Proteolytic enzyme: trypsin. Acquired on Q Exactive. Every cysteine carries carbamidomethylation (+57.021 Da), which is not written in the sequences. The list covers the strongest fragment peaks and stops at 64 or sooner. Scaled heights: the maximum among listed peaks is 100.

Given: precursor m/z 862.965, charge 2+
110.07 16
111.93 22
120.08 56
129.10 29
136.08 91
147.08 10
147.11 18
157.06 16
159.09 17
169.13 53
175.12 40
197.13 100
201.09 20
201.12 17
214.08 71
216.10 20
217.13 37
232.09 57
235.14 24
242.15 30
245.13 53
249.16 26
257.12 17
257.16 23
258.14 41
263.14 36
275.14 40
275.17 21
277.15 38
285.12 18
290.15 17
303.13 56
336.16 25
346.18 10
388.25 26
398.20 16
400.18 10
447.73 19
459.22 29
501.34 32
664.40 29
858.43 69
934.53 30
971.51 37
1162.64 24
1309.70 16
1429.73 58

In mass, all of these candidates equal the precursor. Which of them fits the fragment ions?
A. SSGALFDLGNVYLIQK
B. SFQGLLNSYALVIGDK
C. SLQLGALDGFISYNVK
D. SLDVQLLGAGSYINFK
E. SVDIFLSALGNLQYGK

A, SSGALFDLGNVYLIQK. Matched ions (b and y): 10 for A, 1 for B, 2 for C, 2 for D and 1 for E.

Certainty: near certain
What each peak is: 120.08 (F immonium), 129.10 (y(1)-H2O), 136.08 (Y immonium), 147.08 (a(2)), 147.11 (y(1)), 157.06 (b(2)-H2O), 214.08 (b(3)-H2O), 216.10 (SGA internal), 232.09 (b(3)), 235.14 (VY-CO internal), 242.15 (IQ internal), 249.16 (YL-CO internal), 257.16 (y(2)-H2O), 258.14 (y(2)-NH3), 263.14 (VY internal), 275.14 (a(4)), 275.17 (y(2)), 277.15 (YL internal), 285.12 (b(4)-H2O), 303.13 (b(4)), 388.25 (y(3)), 398.20 (b(5)-H2O), 400.18 (DLGN internal), 501.34 (y(4)), 664.40 (y(5)), 934.53 (y(8)), 1162.64 (y(10)), 1309.70 (y(11))